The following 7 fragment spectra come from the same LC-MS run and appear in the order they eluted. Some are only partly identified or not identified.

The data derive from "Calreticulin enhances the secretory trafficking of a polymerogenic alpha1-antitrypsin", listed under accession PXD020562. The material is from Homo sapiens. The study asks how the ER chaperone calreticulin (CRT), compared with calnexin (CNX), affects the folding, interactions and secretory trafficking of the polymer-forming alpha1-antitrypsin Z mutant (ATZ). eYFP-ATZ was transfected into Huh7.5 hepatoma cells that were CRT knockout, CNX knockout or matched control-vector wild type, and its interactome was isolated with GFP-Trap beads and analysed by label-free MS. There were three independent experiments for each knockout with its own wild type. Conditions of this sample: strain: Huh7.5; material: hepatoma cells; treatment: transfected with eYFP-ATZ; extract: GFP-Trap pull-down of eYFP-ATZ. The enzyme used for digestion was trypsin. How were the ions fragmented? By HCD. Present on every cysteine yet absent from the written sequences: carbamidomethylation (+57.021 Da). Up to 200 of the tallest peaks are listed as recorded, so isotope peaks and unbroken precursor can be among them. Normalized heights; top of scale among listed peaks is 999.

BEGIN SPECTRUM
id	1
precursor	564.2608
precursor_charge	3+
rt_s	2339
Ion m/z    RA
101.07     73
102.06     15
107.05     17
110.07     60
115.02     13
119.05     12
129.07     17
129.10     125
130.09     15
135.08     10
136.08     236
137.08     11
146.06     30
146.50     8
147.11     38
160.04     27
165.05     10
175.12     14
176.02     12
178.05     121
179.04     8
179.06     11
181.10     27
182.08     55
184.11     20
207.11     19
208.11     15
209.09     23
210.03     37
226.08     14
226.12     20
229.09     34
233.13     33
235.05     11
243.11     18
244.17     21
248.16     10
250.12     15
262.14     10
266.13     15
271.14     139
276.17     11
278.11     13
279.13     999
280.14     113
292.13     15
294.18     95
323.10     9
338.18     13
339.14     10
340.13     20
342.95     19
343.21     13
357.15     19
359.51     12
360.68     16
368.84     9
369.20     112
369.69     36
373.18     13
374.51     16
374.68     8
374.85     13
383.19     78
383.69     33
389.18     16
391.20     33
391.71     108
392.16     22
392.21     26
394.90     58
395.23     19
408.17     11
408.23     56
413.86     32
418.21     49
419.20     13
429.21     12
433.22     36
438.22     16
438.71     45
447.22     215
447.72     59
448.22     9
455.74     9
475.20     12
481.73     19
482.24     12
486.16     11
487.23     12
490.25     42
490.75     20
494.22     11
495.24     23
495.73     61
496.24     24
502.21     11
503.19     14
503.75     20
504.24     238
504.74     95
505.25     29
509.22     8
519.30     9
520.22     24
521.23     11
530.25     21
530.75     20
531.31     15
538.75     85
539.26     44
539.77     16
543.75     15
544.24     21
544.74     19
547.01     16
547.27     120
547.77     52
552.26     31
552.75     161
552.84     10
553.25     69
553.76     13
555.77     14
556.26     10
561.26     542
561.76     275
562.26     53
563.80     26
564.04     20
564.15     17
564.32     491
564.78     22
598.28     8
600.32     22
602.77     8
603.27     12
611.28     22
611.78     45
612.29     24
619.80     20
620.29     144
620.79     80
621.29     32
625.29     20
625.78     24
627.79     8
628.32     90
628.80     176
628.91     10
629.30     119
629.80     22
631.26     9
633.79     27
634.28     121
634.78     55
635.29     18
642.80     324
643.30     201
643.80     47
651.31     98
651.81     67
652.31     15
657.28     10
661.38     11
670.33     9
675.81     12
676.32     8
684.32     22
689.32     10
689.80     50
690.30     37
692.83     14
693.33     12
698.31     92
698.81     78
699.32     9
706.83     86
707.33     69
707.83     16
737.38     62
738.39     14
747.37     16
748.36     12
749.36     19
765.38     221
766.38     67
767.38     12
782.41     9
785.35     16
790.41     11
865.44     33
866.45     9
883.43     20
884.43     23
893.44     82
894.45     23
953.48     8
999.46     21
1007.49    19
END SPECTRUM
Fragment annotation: none made
Putative IDs: not identified

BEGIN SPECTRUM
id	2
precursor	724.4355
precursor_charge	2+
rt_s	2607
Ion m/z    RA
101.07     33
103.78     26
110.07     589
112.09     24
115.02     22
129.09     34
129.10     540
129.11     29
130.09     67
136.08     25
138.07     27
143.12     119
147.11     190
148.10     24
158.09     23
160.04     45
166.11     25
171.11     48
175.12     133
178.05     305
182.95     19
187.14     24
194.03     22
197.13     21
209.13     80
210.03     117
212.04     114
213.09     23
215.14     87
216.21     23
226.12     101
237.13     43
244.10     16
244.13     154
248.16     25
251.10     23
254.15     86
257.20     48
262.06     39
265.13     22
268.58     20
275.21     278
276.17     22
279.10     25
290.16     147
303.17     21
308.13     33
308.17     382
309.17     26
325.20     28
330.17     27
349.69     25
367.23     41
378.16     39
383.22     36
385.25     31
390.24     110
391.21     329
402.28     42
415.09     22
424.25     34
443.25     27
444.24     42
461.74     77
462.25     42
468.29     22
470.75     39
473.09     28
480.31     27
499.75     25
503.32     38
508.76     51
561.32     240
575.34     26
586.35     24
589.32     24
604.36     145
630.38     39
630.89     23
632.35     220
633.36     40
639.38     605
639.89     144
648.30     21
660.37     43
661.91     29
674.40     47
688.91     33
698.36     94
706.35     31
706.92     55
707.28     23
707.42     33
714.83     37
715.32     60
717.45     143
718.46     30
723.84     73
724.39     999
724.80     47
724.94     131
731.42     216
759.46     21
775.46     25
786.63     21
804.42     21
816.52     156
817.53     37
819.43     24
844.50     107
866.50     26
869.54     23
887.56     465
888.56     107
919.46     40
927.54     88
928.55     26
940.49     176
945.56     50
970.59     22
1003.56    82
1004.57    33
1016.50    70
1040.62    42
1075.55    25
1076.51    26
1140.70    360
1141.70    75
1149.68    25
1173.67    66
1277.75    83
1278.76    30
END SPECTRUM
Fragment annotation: 147.11 y(1) +K, 402.28 y(3) +RV, 717.45 y(6) +LTT, 731.42 b(6), 844.50 b(7) +L, 129.10 y(1)-H2O, 130.09 y(1)-NH3, 927.54 b(8)-H2O, 101.07 immonium Q, 112.09 immonium R-NH3, 129.11 immonium R, 718.46 y(6) 13C
Putative IDs:
1. KLFVQDLTTRVK: 0.40

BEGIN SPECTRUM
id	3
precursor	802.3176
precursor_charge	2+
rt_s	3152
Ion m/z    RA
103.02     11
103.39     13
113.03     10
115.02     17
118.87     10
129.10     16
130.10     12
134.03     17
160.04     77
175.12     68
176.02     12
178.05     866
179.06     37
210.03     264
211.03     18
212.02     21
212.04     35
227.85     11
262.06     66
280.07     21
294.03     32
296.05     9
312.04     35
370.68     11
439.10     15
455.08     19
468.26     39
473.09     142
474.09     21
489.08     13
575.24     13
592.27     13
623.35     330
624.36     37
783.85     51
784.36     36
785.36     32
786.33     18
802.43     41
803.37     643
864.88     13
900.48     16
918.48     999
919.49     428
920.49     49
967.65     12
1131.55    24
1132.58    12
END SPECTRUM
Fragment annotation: none made
Putative IDs: none found

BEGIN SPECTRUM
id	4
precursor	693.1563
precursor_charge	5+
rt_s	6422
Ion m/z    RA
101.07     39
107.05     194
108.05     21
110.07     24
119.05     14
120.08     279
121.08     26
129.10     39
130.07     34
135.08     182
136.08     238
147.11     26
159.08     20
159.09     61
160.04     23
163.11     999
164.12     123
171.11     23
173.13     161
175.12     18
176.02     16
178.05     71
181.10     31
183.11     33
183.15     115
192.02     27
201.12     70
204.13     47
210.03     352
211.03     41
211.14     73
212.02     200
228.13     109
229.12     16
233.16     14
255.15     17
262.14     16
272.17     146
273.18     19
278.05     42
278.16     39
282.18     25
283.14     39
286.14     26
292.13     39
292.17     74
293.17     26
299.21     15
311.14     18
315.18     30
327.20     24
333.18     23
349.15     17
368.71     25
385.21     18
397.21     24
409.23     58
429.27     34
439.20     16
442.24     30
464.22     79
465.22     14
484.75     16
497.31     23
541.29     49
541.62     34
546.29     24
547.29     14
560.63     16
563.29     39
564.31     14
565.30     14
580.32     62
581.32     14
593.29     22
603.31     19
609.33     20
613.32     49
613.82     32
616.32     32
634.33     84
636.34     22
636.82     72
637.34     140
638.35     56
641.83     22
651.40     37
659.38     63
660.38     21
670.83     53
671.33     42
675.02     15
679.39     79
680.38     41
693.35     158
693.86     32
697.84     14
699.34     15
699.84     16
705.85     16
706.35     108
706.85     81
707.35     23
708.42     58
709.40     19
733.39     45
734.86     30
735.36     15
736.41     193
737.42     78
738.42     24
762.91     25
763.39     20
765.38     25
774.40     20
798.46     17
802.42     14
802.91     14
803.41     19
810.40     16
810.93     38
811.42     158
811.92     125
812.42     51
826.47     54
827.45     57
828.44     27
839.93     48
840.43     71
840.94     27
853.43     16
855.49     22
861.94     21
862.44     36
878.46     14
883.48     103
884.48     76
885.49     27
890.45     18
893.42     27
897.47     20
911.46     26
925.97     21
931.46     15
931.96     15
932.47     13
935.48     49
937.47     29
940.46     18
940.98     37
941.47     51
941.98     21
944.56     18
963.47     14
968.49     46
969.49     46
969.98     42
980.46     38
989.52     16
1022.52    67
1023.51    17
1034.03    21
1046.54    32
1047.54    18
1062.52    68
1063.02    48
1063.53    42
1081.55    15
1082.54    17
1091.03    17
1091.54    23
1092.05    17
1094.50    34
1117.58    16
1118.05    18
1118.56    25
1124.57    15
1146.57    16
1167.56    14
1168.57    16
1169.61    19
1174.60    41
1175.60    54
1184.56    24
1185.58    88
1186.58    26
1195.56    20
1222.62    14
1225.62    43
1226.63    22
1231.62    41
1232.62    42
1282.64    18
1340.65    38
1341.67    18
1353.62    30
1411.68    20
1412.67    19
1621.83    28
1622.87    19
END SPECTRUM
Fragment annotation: none made
Putative IDs: no confident match

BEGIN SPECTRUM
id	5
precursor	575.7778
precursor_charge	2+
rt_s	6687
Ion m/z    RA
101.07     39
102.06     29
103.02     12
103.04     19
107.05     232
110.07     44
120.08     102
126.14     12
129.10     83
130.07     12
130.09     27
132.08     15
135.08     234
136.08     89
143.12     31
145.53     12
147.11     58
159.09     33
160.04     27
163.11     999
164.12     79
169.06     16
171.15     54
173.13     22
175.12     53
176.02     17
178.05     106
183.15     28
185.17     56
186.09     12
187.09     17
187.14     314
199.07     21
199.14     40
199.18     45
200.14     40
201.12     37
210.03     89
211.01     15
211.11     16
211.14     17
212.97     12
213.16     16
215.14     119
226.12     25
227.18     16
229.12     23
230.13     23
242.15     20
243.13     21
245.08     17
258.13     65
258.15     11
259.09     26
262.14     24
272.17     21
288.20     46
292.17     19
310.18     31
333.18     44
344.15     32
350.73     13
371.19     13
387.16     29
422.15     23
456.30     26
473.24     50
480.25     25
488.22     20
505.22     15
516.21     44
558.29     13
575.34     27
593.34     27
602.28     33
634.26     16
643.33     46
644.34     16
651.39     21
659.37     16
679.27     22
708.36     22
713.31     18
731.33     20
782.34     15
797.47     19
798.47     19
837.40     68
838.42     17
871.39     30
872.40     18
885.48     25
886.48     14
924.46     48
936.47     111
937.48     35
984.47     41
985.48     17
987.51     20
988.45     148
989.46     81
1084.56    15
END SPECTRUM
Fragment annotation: 147.11 y(1) +K, 310.18 y(2) +Y, 473.24 y(3) +Y, 602.28 y(4) +E, 201.12 b(2) +TV, 129.10 y(1)-H2O, 130.09 y(1)-NH3, 292.17 y(2)-H2O, 173.13 a(2), 101.07 immonium Q, 102.06 immonium E, 136.08 immonium Y
Putative IDs:
1. TVGQYEYYK: 0.70
Another precursor seems to contribute: TLVEDLFADK (2+), giving 215.14 b(2), 262.14 y(2), 333.18 y(3), 480.25 y(4), 708.36 y(6), 837.40 y(7), 936.47 y(8)

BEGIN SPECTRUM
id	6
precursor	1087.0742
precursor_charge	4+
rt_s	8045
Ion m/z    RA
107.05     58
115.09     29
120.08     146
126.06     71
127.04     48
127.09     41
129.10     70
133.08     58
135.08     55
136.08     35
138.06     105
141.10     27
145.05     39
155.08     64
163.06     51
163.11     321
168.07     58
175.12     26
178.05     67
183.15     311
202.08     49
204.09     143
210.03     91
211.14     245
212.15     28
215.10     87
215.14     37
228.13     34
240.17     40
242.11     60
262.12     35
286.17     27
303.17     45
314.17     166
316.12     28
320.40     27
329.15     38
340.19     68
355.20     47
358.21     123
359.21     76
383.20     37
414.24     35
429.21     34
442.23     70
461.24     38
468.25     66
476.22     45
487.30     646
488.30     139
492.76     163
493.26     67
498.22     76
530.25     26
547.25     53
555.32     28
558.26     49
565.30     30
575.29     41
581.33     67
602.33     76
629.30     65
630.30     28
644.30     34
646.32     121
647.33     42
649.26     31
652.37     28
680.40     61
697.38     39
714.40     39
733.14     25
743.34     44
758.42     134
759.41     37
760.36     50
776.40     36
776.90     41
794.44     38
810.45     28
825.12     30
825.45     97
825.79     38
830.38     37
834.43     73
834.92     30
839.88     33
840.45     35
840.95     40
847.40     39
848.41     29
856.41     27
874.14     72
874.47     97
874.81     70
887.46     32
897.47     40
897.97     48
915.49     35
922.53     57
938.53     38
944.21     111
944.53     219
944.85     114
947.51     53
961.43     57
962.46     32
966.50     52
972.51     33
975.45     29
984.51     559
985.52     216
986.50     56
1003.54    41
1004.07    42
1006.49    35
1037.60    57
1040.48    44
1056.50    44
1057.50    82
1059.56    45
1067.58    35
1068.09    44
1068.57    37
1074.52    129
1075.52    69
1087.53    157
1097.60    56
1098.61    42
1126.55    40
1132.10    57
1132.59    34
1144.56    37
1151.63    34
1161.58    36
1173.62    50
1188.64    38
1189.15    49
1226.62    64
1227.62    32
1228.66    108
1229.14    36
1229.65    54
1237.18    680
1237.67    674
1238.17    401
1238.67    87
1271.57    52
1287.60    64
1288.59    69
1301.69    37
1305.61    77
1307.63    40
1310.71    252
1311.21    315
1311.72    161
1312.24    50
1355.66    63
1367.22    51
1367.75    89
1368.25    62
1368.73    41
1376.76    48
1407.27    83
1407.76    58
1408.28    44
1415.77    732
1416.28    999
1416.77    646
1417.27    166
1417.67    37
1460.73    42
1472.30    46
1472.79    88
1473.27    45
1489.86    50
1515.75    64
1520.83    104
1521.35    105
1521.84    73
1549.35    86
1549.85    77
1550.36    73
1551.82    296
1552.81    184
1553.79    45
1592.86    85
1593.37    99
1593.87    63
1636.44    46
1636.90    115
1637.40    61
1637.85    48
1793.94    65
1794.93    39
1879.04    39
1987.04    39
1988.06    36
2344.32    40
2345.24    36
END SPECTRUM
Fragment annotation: 487.30 y(4), 602.33 y(5) +D, 758.42 y(7) +GV, 887.46 y(8) +E, 984.51 y(9) +P, 492.76 y(9)++, 1097.60 y(10) +L, 1226.62 y(11) +E, 1355.66 y(12) +E, 1551.82 y(14) +PV, 776.40 y(14)++, 840.45 y(15)++ +K, 1793.94 y(16) +N, 897.47 y(16)++, 1003.54 y(18)++ +LV, 1067.58 y(19)++ +Q, 1132.10 y(20)++ +E, 1188.64 y(21)++ +L, 1237.18 y(22)++ +P, 825.12 y(22)+++, 1310.71 y(23)++ +F, 874.14 y(23)+++, 1367.22 y(24)++ +I, 1415.77 y(25)++ +P, 1472.30 y(26)++ +L, 1520.83 y(27)++ +P, 1549.35 y(28)++ +G, 1592.86 y(29)++ +S, 215.10 b(2) +VD, 314.17 b(3) +V, 461.24 b(4) +F, 575.29 b(5) +N, 646.32 b(6) +A, 760.36 b(7) +N, 847.40 b(8) +S, 961.43 b(9) +N, 1074.52 b(10) +L, 1305.61 b(13) +SSG, 1515.75 b(15) +PL, 129.10 y(1)-H2O, 966.50 y(9)-H2O, 1228.66 y(22)-NH3++, 1301.69 y(23)-H2O++, 1407.27 y(25)-NH3++, 558.26 b(5)-NH3, 629.30 b(6)-NH3, 743.34 b(7)-NH3, 830.38 b(8)-NH3, 1056.50 b(10)-H2O, 1057.50 b(10)-NH3, 1287.60 b(13)-H2O, 1288.59 b(13)-NH3, 286.17 a(3), 127.09 int. GP-CO, 155.08 int. GP, 183.15 int. PL-CO, 202.08 int. NS, 211.14 int. PL, 228.13 int. NL, 242.11 int. SGP, 262.12 int. FN, 316.12 int. NSN, 340.19 int. PLE, 355.20 int. SGPL, 358.21 int. PIF, 383.20 int. PEGV, 468.25 int. PLEQ, 476.22 int. DVFN, 498.22 int. PEGVD, 581.33 int. PLEQL, 120.08 immonium F, 212.15 int. PL 13C, 488.30 y(4) 13C, 493.26 y(9)++ 13C, 630.30 b(6)-NH3 13C, 647.33 b(6) 13C, 776.90 y(14)++ 13C, 840.95 y(15)++ 13C, 848.41 b(8) 13C, 874.47 y(23)+++ 13C, 897.97 y(16)++ 13C, 985.52 y(9) 13C, 1068.09 y(19)++ 13C, 1075.52 b(10) 13C, 1098.61 y(10) 13C, 1132.59 y(20)++ 13C, 1227.62 y(11) 13C, 1237.67 y(22)++ 13C, 1238.17 y(22)++ 13C2, 1238.67 y(22)++ 13C3, 1311.21 y(23)++ 13C, 1311.72 y(23)++ 13C2, 1407.76 y(25)-NH3++ 13C, 1416.28 y(25)++ 13C, 1416.77 y(25)++ 13C2, 1417.27 y(25)++ 13C3, 1549.85 y(28)++ 13C, 1550.36 y(28)++ 13C2, 1552.81 y(14) 13C, 1593.37 y(29)++ 13C, 1593.87 y(29)++ 13C2, 1794.93 y(16) 13C
Putative IDs:
1. VDVFNANSNLSSGPLPIFPLEQLVNKPVEELPEGVDPSRK: 0.99
Modified residues: none | Calculated mass: 4344.2642 Da | Source protein: Villin-1 (VIL1, P09327) | Location: 750-789 | Species: Homo sapiens | Order not shown by the fragments: V1-D2, L23-V24, P27-V28, G34-V35, P37-K40

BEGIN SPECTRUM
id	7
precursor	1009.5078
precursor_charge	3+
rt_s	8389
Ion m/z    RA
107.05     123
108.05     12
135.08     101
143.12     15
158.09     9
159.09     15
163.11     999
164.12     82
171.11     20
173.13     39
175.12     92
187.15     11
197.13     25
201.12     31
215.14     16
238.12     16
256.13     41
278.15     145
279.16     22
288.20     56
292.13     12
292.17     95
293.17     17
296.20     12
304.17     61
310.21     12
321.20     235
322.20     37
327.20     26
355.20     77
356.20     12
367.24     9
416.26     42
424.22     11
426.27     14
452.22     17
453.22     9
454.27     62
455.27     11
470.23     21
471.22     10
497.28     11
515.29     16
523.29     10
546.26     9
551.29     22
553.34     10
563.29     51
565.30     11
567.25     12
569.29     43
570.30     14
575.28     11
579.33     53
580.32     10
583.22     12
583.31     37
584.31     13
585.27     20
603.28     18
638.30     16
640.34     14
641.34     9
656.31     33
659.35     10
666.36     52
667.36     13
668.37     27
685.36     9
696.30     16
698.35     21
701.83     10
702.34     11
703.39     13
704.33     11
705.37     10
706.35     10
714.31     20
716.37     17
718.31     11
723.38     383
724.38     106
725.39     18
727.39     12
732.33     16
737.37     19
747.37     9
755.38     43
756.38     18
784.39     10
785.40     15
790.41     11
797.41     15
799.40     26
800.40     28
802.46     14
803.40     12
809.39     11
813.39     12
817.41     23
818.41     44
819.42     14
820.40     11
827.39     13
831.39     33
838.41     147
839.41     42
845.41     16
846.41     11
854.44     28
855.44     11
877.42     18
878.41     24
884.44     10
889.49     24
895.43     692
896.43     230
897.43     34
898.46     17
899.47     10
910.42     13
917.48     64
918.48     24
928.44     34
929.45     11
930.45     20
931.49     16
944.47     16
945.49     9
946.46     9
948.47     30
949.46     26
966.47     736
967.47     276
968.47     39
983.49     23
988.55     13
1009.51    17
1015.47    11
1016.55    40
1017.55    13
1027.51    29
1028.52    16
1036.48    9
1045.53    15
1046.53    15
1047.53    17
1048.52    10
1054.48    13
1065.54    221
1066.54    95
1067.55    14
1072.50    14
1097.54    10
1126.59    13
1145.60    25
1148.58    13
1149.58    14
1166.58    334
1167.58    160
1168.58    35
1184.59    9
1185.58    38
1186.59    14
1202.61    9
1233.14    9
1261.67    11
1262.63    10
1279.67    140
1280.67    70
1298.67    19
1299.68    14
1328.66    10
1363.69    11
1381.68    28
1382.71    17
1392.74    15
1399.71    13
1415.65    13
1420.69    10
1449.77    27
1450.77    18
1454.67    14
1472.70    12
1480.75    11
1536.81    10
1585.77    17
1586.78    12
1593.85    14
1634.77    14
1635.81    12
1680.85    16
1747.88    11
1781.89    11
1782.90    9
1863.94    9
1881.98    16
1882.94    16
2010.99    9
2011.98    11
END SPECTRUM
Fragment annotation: none made
Putative IDs: none found